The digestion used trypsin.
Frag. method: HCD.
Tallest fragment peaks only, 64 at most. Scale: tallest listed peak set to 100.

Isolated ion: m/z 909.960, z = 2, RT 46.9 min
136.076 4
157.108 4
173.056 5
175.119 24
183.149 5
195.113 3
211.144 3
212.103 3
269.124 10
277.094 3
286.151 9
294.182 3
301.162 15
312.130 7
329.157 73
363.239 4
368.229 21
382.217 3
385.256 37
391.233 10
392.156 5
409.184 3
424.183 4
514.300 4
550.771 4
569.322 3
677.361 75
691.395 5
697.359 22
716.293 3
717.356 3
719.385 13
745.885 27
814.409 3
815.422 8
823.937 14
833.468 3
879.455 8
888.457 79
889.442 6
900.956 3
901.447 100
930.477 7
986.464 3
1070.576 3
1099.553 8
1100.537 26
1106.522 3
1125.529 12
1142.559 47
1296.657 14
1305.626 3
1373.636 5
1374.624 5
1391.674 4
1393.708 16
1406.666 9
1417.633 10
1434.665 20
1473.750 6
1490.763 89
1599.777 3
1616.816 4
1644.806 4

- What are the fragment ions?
  y1 175.119, y3 385.256, y4 514.300, y5 677.361, y7 889.442, y9 1100.537, y9^2 550.771, y11 1296.657, y12 1393.708, y12^2 697.359, y13 1490.763, y13^2 745.885, y14^2 823.937, b1 173.056, b2 329.157, b6 719.385, b8 930.477, b10 1142.559, b11 1305.626, b12 1434.665, b14 1644.806, y1-H2O 157.108, y3-NH3 368.229, y8-NH3 986.464, y13-NH3 1473.750, y14-NH3^2 815.422, b2-NH3 312.130, b3-NH3 409.184, b10-NH3 1125.529, b12-NH3 1417.633, a2 301.162, a12 1406.666, a14 1616.816, parent-H2O^2 900.956, parent-NH3^2 901.447, int PI-CO 183.149, int PP 195.113, int PI 211.144, int PN 212.103, int PPV 294.182, int PPPV 391.233, int PNPD 424.183, int PNPDYE 716.293, imm. Y 136.076

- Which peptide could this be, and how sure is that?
  (carb)-ERPPPVPNPDYEPIR (99%)

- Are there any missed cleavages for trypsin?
  The peptide contains none.

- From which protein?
  T-cell surface glycoprotein CD3 epsilon chain (CD3E, P07766), residues 178 to 192.